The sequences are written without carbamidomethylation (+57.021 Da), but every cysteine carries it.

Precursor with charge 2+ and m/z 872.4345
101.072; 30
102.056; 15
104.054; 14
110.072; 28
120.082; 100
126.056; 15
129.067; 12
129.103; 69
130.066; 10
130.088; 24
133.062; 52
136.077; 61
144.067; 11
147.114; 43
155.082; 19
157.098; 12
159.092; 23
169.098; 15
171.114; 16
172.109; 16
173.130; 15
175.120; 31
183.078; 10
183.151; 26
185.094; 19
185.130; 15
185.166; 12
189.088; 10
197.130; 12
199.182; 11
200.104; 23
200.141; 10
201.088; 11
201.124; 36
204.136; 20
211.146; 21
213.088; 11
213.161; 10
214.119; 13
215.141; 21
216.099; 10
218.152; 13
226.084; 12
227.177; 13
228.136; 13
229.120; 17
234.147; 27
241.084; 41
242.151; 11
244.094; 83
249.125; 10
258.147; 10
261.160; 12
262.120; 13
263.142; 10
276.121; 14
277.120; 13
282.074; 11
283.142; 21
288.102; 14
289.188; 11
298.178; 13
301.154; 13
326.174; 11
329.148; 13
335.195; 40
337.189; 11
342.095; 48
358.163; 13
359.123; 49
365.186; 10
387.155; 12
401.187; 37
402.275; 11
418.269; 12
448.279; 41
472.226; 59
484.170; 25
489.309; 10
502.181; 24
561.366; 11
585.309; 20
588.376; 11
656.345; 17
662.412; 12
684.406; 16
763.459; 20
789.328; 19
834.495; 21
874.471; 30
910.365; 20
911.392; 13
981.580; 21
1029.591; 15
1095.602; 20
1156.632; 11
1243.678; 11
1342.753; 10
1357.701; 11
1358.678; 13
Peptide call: [+42.0106]-TDQDFNFATTILTSK
Match confidence: very high
Next best: none
Modifications: acetylation on the N-terminus
Calculated mass: 1742.8363 Da
Explained intensity: 32%
Bonds covered: 13 of 14
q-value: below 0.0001
Protein match: MHD domain-containing protein (CAALFM_C400420CA, A0A1D8PL12)
Protein positions: 2-16
Organism: Candida albicans
Neutral mass: 1742.854 Da
Order not fixed by the main ion series: D2-Q3
Labelled peaks: 120.08: Imm-F | 129.10: y1-18 | 359.12: int(DQD) | 147.11: y1 | 241.08: b2-18 | 448.28: y4 | 335.20: y3 | 101.07: Imm-Q | 234.15: y2 | 484.17: b4-18 | 130.09: y1-17 | 502.18: b4 | 981.58: y9 | 834.50: y8 | 910.37: b7 | 1095.60: y10 | 763.46: y7 | 662.41: y6 | 387.16: b3 | 144.07: b1 | 1357.70: y12 | 561.37: y5
Probable co-eluting peptide: QATVEALDNVIVATLGK, 2+, precursor 871.49. Ions: 200.10: b2 | 204.14: y2 | 301.15: b3 | 418.27: y4 | 489.31: y5 | 588.38: y6

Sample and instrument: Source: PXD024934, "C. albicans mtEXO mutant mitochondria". Taxonomy: Candida albicans. Experimental condition: material: isolated mitochondria; extract: FASP trypsin digest. Proteins were digested with trypsin. Fragment spectra were generated by HCD and measured on LTQ Orbitrap Elite.